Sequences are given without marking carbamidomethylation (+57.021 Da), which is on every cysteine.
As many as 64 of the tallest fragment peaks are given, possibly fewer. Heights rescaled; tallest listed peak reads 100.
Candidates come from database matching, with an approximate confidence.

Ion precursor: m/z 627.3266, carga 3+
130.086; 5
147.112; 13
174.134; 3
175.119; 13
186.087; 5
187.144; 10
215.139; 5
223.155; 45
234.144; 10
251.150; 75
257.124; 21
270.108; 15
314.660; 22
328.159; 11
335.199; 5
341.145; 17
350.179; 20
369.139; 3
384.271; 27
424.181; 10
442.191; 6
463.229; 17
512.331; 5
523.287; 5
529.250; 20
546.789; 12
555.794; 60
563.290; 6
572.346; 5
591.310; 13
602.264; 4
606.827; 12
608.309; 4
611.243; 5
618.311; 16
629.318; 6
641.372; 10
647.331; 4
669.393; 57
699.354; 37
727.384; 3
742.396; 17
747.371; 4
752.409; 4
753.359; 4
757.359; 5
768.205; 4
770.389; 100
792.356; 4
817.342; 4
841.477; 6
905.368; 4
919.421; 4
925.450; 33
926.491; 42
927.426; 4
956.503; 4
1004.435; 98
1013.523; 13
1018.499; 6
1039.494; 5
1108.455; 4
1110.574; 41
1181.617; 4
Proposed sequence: (+43.01)-RQSNVAAPGDATPPAEKK [0.99]
Mods: carbamylation on the N-terminus
Elemental formula: C78H130N26O28
Calculated monoisotopic mass: 1878.9548 Da
Precursor mass error: +1.7 ppm
Intensity explained: 49%
Bonds covered: 10 of 17
Species: Homo sapiens
Precursor neutral mass: 1878.958 Da
Order not shown by the fragments: R1-N4, A11-T12, P14-K17
Assignments: b7 at 770.389 | y11(2+) at 555.794 | y6 at 669.393 | y11 at 1110.574 | b6 at 699.354 | b5(2+) at 314.660 | b4 at 529.250 | b6(2+) at 350.179 | int APGD at 341.145 | a7 at 742.396 | y13-NH3(2+) at 618.311 | int PGD at 270.108 | y1 at 147.112 | y12(2+) at 591.310 | y10 at 1013.523 | y11-H2O(2+) at 546.789 | int PGDAT at 442.191 | y8 at 841.477 | b10 at 1039.494 | y6(2+) at 335.199 | int PPAEK at 523.287 | y1-NH3 at 130.086 | y5 at 572.346 | y12 at 1181.617 | b7-NH3 at 753.359 | y9 at 956.503

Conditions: Sampled organism(s): Homo sapiens. Recorded for this sample: strain: U2OS; treatment: hydroxyurea; time: 24 h; extract: His10-SUMO-2 conjugate purification (denaturing). The peptides result from digestion with trypsin. The fragmentation method was HCD.